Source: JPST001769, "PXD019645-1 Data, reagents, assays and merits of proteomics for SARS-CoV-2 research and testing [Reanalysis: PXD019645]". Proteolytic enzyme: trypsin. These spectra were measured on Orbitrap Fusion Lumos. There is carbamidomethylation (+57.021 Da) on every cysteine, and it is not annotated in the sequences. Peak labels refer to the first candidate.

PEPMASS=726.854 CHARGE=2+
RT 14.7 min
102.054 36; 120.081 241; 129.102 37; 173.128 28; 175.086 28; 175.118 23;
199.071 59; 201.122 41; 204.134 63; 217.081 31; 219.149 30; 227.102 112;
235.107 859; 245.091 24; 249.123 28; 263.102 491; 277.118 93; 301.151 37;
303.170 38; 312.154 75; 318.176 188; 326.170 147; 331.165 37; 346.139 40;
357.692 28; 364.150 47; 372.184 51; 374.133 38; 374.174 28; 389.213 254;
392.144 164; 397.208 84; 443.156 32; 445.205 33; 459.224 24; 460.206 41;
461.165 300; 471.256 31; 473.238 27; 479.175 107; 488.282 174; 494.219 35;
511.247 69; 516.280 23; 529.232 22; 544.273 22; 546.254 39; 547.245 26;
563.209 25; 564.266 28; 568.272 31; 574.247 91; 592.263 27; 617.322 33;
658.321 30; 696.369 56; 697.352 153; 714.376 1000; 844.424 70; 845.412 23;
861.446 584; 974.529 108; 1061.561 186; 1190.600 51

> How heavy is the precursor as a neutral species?
1451.693 Da, obtained as 2 × (m/z − 1.00728).

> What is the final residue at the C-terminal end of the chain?
Lysine, written K.

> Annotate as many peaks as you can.
204.134 y2 +GK | 318.176 y3 +N | 389.213 y4 +A | 488.282 y5 +V | 617.322 y6 +E | 714.376 y7 +P | 357.692 y7^2+ | 861.446 y8 +F | 974.529 y9 +L | 1061.561 y10 +S | 1190.600 y11 +E | 263.102 b2 +DF | 392.144 b3 +E | 479.175 b4 +S | 592.263 b5 +L | 129.102 y1-18 | 301.151 y3-17 | 372.184 y4-17 | 471.256 y5-17 | 696.369 y7-18 | 697.352 y7-17 | 844.424 y8-17 | 245.091 b2-18 | 374.133 b3-18 | 461.165 b4-18 | 574.247 b5-18 | 235.107 a2 | 364.150 a3 | 564.266 a5 | 173.128 internal SL-28 | 199.071 internal ES-18 | 201.122 internal SL | 217.081 internal ES | 227.102 internal PE | 249.123 internal FE-28 | 277.118 internal FE | 326.170 internal PEV | 397.208 internal PEVA | 473.238 internal FPEV | 511.247 internal PEVAN | 568.272 internal PEVANG | 102.054 immonium E | 120.081 immonium F

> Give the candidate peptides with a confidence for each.
DFESLFPEVANGK (prob. 0.99)